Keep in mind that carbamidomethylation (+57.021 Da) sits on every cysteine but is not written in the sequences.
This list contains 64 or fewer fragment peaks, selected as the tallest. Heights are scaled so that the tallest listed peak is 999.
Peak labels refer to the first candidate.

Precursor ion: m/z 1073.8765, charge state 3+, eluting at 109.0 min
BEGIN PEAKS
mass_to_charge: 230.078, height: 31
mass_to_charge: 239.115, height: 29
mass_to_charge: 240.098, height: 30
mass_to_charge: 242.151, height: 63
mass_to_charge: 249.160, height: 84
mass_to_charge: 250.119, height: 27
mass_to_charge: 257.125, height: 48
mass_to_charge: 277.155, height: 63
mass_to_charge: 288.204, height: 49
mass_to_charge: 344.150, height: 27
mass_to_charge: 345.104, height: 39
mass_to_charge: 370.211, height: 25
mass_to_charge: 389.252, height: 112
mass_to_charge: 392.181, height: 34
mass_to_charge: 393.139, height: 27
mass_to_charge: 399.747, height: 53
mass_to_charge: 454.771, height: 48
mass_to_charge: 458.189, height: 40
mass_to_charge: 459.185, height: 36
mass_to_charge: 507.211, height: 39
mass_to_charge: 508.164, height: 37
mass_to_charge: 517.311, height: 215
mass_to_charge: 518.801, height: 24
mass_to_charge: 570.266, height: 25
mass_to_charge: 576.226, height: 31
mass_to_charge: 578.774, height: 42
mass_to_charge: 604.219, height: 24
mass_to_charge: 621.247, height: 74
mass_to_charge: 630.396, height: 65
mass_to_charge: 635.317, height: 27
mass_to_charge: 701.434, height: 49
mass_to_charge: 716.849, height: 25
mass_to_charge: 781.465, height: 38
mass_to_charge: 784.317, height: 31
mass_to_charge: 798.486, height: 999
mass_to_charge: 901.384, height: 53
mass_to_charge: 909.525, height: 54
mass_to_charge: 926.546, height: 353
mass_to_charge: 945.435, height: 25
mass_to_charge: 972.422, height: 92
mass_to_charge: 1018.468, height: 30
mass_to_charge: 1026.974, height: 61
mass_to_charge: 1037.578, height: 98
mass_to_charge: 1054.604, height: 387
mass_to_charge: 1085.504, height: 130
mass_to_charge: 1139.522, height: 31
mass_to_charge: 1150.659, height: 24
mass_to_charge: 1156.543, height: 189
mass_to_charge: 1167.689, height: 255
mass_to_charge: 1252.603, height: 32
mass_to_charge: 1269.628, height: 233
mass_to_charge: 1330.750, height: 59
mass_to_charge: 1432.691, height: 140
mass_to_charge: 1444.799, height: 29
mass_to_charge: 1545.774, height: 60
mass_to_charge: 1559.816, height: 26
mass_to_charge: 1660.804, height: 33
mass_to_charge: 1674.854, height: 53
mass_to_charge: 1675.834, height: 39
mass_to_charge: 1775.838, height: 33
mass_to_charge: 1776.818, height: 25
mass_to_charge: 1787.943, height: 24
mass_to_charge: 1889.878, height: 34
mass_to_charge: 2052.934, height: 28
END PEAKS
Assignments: [(288.204, "y2 +IR"), (389.252, "y3 +T"), (517.311, "y4 +Q"), (630.396, "y5 +I"), (701.434, "y6 +A"), (798.486, "y7 +P"), (399.747, "y7++"), (926.546, "y8 +Q"), (1054.604, "y9 +Q"), (1167.689, "y10 +L"), (1330.750, "y11 +Y"), (1444.799, "y12 +N"), (1559.816, "y13 +D"), (1674.854, "y14 +D"), (1787.943, "y15 +L"), (459.185, "b4"), (901.384, "b8"), (972.422, "b9 +A"), (1085.504, "b10 +L"), (1156.543, "b11 +A"), (578.774, "b11++"), (1269.628, "b12 +L"), (635.317, "b12++"), (1432.691, "b13 +Y"), (716.849, "b13++"), (1545.774, "b14 +L"), (1660.804, "b15 +D"), (1775.838, "b16 +D"), (1889.878, "b17 +N"), (945.435, "b17++"), (2052.934, "b18 +Y"), (1026.974, "b18++"), (781.465, "y7-NH3"), (909.525, "y8-NH3"), (454.771, "y8-H2O++"), (1037.578, "y9-NH3"), (518.801, "y9-H2O++"), (1150.659, "y10-NH3"), (1139.522, "b11-NH3"), (570.266, "b11-NH3++"), (1252.603, "b12-NH3"), (1018.468, "b18-NH3++"), (230.078, "DN internal"), (242.151, "LQ internal"), (249.160, "LY-CO internal"), (257.125, "QQ internal"), (277.155, "LY internal"), (345.104, "DDN internal"), (370.211, "LQQ internal"), (392.181, "YLD internal"), (393.139, "DNY internal"), (458.189, "LDDN internal"), (507.211, "YLDD internal")]
Sequence: NTQDFTGHALALYLDDNYLQQPAIQTIR
Estimated probability: 0.99
Mods: none
Theoretical neutral mass: 3218.5996 Da
Mass error: +2.5 ppm
Cleavages seen: 20 of 27
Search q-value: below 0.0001
Protein: Rab GDP dissociation inhibitor (101738804, A0A8R2ANU0)
Neutral mass: 3218.608 Da

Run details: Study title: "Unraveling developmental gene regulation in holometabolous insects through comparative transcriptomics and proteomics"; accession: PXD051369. Organism: Bombyx mori. Sample details: material: whole animal; time: pupa, day 3 post-pupation; stage: pupa. Digestion protease: trypsin. MS/MS on Orbitrap Exploris 480, fragmentation by HCD.